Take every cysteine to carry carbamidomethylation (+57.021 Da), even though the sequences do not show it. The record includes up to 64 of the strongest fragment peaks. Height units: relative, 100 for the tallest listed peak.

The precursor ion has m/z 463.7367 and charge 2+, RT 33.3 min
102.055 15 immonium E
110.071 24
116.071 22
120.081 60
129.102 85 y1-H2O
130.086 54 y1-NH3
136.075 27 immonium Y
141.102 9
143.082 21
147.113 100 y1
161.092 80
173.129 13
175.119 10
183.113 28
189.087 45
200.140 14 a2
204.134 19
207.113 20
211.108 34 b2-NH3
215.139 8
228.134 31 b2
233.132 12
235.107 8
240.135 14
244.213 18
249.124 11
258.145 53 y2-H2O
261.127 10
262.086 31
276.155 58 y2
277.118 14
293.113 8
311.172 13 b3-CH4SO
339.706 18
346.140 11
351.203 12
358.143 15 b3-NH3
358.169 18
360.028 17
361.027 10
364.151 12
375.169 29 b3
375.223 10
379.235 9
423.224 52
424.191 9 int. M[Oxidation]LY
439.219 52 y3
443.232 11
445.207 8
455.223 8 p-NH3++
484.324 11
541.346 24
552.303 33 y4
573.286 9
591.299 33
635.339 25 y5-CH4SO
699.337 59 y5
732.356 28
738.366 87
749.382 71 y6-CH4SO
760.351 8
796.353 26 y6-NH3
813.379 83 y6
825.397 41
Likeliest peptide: LNM[Oxidation]LYEK - 99%
Calculated monoisotopic mass: 925.4579 Da | Precursor error: +1.0 ppm | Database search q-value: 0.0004 | Precursor neutral mass: 925.459 Da

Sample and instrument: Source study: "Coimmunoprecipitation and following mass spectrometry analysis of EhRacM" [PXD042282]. The biological material was derived from Entamoeba histolytica HM-1:IMSS. Sample details: strain: HM-1:IMSS; material: trophozoites; genotype: empty vector (pEhEx-HA mock); treatment: DSP crosslinking; medium: BIS medium; extract: anti-HA co-immunoprecipitation eluate. Enzyme used for proteolysis: trypsin. MS/MS acquired on Orbitrap Fusion Lumos.